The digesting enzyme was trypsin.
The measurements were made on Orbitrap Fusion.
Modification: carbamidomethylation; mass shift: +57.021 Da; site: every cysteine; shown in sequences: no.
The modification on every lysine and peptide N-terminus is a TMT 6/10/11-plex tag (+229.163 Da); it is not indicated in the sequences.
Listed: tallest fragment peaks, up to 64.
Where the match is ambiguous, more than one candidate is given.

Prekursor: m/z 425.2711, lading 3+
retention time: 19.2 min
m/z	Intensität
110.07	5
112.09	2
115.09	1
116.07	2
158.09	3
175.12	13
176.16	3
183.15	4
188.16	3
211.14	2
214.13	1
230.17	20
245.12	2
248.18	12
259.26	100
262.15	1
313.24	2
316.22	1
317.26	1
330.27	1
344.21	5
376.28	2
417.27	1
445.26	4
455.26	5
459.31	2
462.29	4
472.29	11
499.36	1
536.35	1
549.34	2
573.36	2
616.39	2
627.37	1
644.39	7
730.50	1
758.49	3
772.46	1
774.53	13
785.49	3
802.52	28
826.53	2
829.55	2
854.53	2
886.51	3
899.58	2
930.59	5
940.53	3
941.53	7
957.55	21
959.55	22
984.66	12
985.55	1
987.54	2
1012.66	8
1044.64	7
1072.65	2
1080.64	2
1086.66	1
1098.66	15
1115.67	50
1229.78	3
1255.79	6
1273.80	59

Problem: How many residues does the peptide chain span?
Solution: It contains 7 residues.

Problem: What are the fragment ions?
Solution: y1 +R = 175.12, y2 +S = 262.15, y4 +PL = 472.29, y5 +K = 829.55, y6 +T = 930.59, b1 +N = 344.21, b2 +T = 445.26, b3 +K = 802.52, b4 +P = 899.58, b5 +L = 1012.66, y1-NH3 = 158.09, y2-NH3 = 245.12, y4-NH3 = 455.26, a1 = 316.22, a2 = 417.27, a3 = 774.53, a5 = 984.66, parent = 1273.80, immonium R-NH3 = 112.09, cleaved tag = 230.17

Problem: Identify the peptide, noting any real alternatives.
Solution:
1. NTKPLSR: 99%

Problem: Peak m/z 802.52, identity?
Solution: The signal at m/z 802.52 is annotated b3: the first 3 residues (NTK), charge 1+.

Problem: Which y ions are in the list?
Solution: y1, y2, y4, y5 and y6.